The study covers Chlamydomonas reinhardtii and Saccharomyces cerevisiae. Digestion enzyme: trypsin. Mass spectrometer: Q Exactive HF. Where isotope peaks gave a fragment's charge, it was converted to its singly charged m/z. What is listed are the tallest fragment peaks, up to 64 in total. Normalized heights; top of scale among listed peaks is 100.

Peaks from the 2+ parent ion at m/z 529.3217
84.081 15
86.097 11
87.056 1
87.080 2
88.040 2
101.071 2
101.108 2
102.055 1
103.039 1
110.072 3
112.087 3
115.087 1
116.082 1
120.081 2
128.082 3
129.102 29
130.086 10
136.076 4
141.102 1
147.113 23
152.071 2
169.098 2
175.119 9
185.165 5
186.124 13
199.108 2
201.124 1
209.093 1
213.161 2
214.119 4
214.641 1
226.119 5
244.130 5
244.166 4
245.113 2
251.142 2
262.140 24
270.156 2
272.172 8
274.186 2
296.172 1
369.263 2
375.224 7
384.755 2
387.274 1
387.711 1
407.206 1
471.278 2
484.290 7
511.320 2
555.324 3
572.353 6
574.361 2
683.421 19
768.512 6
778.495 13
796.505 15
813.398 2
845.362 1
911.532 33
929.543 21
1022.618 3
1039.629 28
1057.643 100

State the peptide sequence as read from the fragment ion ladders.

Given a precursor m/z of 529.3217 and a charge of 2+, the neutral mass equals 1056.629 Da.

y series | from C-terminus | start H2O + H+ (19.018):
y1 147.113: +128.095 = K
y2 262.140: +115.027 = D
y3 375.224: +113.084 = L/I
y5 574.361: +199.137 = a gap that fits A + K (order open)
What is left from the last y ion to MH+: 483.28 = a gap, left open

b series | from N-terminus | start H+ (1.007):
b2 213.161: +212.154 = a gap that fits L/I + V (order open)
b3 369.263: +156.102 = R
b4 484.290: +115.027 = D
b5 555.324: +71.034 = A
b6 683.421: +128.097 = K
b7 796.505: +113.084 = L/I
b8 911.532: +115.027 = D
The last b ion falls 128.09 short of MH+ minus water, which corresponds to K

That gives (212.154 Da)RDAKLDK; these steps do not settle the rest. I and L are not distinguished.

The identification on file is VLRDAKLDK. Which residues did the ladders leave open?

212.154: VL, 212.152 by calculation
Calculated mass 1056.629 Da; observed 1056.629 Da.

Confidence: high
Labelled peaks: 147.113 (y1 +K) | 262.140 (y2 +D) | 375.224 (y3 +L) | 574.361 (y5 +AK) | 213.161 (b2 +VL) | 369.263 (b3 +R) | 484.290 (b4 +D) | 555.324 (b5 +A) | 683.421 (b6 +K) | 796.505 (b7 +L) | 911.532 (b8 +D) | 129.102 (y1-H2O) | 130.086 (y1-NH3) | 244.130 (y2-H2O) | 245.113 (y2-NH3) | 471.278 (y8-NH3(2+)) | 778.495 (b7-H2O) | 185.165 (a2) | 768.512 (a7) | 1057.643 (prec) | 84.081 (immonium K-NH3) | 86.097 (immonium L/I) | 88.040 (immonium D) | 101.108 (immonium K) | 112.087 (immonium R-NH3)